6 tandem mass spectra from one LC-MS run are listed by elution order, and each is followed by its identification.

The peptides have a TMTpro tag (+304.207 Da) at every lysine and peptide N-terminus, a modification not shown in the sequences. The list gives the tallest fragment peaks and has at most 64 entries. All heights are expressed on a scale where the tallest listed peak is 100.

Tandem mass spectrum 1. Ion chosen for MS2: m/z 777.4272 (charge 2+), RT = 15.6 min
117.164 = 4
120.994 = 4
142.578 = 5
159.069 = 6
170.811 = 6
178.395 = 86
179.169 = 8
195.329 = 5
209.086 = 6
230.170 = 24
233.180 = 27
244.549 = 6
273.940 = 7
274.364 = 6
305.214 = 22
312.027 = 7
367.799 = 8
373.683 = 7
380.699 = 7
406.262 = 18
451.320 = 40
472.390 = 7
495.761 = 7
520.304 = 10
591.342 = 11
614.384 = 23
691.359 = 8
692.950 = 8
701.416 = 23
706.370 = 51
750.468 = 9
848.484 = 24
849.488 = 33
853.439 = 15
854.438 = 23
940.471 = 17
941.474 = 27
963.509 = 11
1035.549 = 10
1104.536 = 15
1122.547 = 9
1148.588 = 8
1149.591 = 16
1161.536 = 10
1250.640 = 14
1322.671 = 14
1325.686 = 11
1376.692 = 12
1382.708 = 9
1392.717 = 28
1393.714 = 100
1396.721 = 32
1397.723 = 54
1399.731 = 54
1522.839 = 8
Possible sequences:
1) TNADFSYK: 0.99
What each peak is: 451.320 = y1 +K, 614.384 = y2 +Y, 701.416 = y3 +S, 848.484 = y4 +F, 963.509 = y5 +D, 1148.588 = y7 +NA, 406.262 = b1 +T, 520.304 = b2 +N, 591.342 = b3 +A, 706.370 = b4 +D, 853.439 = b5 +F, 940.471 = b6 +S, 305.214 = whole tag

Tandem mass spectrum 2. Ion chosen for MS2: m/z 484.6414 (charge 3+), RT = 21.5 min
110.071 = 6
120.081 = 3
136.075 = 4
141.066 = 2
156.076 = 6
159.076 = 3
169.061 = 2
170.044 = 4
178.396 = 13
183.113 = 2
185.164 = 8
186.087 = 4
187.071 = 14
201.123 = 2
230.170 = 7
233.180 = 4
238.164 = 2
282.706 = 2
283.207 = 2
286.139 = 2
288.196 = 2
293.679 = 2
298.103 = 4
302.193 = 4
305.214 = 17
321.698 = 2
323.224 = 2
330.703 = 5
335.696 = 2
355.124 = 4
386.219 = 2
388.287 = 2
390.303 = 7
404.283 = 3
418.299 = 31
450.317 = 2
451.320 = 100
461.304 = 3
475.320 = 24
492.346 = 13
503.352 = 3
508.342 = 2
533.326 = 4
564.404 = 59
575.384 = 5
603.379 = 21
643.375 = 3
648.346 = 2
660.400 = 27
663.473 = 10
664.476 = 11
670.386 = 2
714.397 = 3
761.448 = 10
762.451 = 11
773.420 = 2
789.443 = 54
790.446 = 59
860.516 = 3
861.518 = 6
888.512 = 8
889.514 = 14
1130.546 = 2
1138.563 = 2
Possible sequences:
1) LGQGEVIK: 0.99
What each peak is: 451.320 = y1 +K, 564.404 = y2 +I, 282.706 = y2(2+), 663.473 = y3 +V, 418.299 = b1 +L, 475.320 = b2 +G, 603.379 = b3 +Q, 660.400 = b4 +G, 789.443 = b5 +E, 888.512 = b6 +V, 643.375 = b4-NH3, 390.303 = a1, 575.384 = a3, 761.448 = a5, 860.516 = a6, 159.076 = int GE-CO, 169.061 = int GE-H2O, 186.087 = int GQ, 187.071 = int GE, 286.139 = int GEV, 305.214 = whole tag

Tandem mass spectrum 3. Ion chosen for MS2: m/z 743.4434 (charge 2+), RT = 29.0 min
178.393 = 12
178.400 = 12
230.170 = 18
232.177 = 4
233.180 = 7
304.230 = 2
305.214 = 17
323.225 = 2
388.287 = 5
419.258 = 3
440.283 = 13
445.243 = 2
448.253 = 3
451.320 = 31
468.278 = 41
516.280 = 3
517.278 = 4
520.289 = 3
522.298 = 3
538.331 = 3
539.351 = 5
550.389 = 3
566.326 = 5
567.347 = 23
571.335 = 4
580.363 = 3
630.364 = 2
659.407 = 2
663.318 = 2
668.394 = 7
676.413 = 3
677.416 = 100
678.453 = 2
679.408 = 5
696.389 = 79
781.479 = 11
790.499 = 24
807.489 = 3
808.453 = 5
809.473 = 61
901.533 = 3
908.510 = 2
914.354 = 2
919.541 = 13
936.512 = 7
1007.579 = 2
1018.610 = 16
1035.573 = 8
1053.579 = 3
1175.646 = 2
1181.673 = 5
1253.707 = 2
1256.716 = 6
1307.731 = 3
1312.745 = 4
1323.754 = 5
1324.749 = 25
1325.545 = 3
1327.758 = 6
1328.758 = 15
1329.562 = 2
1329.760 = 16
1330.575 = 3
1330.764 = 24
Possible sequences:
1) YVELPEK: 0.99
What each peak is: 451.320 = y1 +K, 580.363 = y2 +E, 677.416 = y3 +P, 790.499 = y4 +L, 919.541 = y5 +E, 1018.610 = y6 +V, 468.278 = b1 +Y, 567.347 = b2 +V, 696.389 = b3 +E, 809.473 = b4 +L, 1035.573 = b6 +PE, 659.407 = y3-H2O, 901.533 = y5-H2O, 440.283 = a1, 539.351 = a2, 668.394 = a3, 781.479 = a4, 1007.579 = a6, 305.214 = whole tag

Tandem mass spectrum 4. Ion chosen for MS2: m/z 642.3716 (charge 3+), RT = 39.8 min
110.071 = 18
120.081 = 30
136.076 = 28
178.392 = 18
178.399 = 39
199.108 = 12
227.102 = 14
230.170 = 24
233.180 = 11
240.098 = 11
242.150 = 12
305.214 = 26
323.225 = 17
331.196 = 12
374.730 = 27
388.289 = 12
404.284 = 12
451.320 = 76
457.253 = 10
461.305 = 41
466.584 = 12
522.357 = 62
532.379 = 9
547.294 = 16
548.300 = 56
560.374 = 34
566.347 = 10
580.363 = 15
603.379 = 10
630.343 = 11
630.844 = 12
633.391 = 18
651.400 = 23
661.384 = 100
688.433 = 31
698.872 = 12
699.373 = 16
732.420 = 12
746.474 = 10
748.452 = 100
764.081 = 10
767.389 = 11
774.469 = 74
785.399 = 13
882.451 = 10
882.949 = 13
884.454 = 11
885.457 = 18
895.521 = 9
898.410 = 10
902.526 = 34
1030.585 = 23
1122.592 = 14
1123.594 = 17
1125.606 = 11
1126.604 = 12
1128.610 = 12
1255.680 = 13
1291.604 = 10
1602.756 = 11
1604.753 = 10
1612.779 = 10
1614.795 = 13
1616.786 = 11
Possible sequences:
1) NELLQQFPEAK: 0.99
What each peak is: 451.320 = y1 +K, 522.357 = y2 +A, 651.400 = y3 +E, 748.452 = y4 +P, 374.730 = y4(2+), 895.521 = y5 +F, 548.300 = b2 +NE, 661.384 = b3 +L, 774.469 = b4 +L, 902.526 = b5 +Q, 1030.585 = b6 +Q, 633.391 = a3, 746.474 = a4, 199.108 = int PE-CO, 227.102 = int PE, 242.150 = int LQ, 120.081 = imm F, 305.214 = whole tag

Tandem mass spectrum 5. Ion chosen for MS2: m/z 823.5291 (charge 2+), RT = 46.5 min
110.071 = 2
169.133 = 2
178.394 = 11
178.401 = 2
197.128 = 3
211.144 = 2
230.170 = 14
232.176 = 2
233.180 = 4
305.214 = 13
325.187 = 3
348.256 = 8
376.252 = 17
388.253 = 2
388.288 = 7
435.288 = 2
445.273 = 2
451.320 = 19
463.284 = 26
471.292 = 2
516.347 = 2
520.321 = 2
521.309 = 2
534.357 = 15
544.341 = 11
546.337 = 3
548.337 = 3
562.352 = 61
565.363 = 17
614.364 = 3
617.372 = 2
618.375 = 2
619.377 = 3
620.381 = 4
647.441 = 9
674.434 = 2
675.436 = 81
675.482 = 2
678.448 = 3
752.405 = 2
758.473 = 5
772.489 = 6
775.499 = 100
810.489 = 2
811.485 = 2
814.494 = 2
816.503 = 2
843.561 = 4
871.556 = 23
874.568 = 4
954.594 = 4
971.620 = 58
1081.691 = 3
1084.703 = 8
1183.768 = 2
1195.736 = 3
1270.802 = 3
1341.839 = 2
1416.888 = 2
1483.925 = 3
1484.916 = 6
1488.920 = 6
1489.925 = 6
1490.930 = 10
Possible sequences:
1) ASVIPVPLNK: 0.99
What each peak is: 451.320 = y1 +K, 565.363 = y2 +N, 678.448 = y3 +L, 775.499 = y4 +P, 874.568 = y5 +V, 971.620 = y6 +P, 1084.703 = y7 +I, 1183.768 = y8 +V, 1270.802 = y9 +S, 376.252 = b1 +A, 463.284 = b2 +S, 562.352 = b3 +V, 675.436 = b4 +I, 772.489 = b5 +P, 871.556 = b6 +V, 1081.691 = b8 +PL, 1195.736 = b9 +N, 548.337 = y2-NH3, 758.473 = y4-NH3, 954.594 = y6-NH3, 445.273 = b2-H2O, 544.341 = b3-H2O, 348.256 = a1, 435.288 = a2, 534.357 = a3, 647.441 = a4, 843.561 = a6, 169.133 = int PV-CO, 197.128 = int PV, 211.144 = int IP, 325.187 = int PLN, 521.309 = int PVPLN, 305.214 = whole tag

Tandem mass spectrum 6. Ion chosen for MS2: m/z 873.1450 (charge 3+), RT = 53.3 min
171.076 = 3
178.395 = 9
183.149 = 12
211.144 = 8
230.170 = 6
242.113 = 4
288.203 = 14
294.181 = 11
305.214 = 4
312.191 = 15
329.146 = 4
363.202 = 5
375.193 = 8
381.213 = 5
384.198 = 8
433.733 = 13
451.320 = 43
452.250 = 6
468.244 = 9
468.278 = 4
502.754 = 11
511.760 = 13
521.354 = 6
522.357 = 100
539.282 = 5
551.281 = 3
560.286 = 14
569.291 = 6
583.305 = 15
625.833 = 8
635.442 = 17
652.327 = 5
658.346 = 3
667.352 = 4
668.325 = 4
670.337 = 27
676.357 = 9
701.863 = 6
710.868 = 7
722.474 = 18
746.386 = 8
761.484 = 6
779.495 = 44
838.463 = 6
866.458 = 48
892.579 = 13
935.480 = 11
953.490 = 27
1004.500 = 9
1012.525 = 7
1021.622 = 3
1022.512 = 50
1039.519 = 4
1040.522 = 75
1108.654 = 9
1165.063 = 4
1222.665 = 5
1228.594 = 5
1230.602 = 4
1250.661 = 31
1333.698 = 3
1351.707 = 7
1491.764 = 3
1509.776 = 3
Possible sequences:
1) YDSPVSSPITSASELGSIAK: 0.99
What each peak is: 451.320 = y1 +K, 522.357 = y2 +A, 635.442 = y3 +I, 722.474 = y4 +S, 779.495 = y5 +G, 892.579 = y6 +L, 1021.622 = y7 +E, 1108.654 = y8 +S, 468.278 = b1 +Y, 583.305 = b2 +D, 670.337 = b3 +S, 866.458 = b5 +PV, 953.490 = b6 +S, 1040.522 = b7 +S, 1250.661 = b9 +PI, 1351.707 = b10 +T, 1509.776 = b12 +SA, 761.484 = y5-H2O, 652.327 = b3-H2O, 935.480 = b6-H2O, 1022.512 = b7-H2O, 1333.698 = b10-H2O, 1491.764 = b12-H2O, 838.463 = a5, 1012.525 = a7, 1222.665 = a9, 183.149 = int PI-CO, 211.144 = int PI, 294.181 = int PIT-H2O, 312.191 = int PIT, 468.244 = int PVSSP, 305.214 = whole tag

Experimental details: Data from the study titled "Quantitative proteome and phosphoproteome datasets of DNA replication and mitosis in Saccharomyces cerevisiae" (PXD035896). Source organism: Saccharomyces cerevisiae. Cells harvested by centrifugation, rinsed with 20% TCA, digested, TMT-labelled and multiplexed; proteome and phosphopeptide-enriched fractions analysed on Orbitrap Fusion Lumos and Orbitrap Eclipse. Sample conditions: strain: W303; material: cells; genotype: wild type; medium: YEPD (yeast extract, peptone, glucose); method: TMT isobaric labelling. The digesting enzyme was trypsin. Frag. method: HCD.